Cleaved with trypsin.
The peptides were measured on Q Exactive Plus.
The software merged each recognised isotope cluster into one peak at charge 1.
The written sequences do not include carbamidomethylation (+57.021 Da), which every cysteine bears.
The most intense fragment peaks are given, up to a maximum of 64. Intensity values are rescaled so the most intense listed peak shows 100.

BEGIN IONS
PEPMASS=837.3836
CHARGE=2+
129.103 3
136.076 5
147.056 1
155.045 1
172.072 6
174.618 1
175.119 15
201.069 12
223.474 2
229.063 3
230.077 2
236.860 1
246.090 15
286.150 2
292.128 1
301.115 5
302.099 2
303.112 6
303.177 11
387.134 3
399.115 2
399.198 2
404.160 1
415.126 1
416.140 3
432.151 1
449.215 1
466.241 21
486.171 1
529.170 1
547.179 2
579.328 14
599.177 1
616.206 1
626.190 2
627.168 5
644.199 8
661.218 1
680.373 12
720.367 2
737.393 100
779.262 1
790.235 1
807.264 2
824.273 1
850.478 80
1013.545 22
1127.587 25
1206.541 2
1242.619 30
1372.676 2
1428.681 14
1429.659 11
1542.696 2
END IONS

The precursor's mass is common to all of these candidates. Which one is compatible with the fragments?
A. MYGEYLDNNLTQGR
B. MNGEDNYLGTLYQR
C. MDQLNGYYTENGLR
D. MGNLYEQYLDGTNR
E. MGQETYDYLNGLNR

Best fit: B

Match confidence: confident
Annotated peaks: 136.076: imm Y, 172.072: int(NG), 175.119: y1, 229.063: b2-NH3, 230.077: int(DN), 246.090: b2, 286.150: y2-NH3, 292.128: int(YQ), 301.115: int(NGE), 302.099: int(GED), 303.112: b3, 303.177: y2, 404.160: a4, 415.126: b4-NH3, 416.140: int(NGED), 432.151: b4, 449.215: y3-NH3, 466.241: y3, 529.170: b5-H2O, 547.179: b5, 579.328: y4, 644.199: b6-NH3, 661.218: b6, 680.373: y5, 720.367: y6-NH3, 737.393: y6, 807.264: b7-NH3, 824.273: b7, 850.478: y7, 1013.545: y8, 1127.587: y9, 1242.619: y10, 1428.681: y12, 1542.696: y13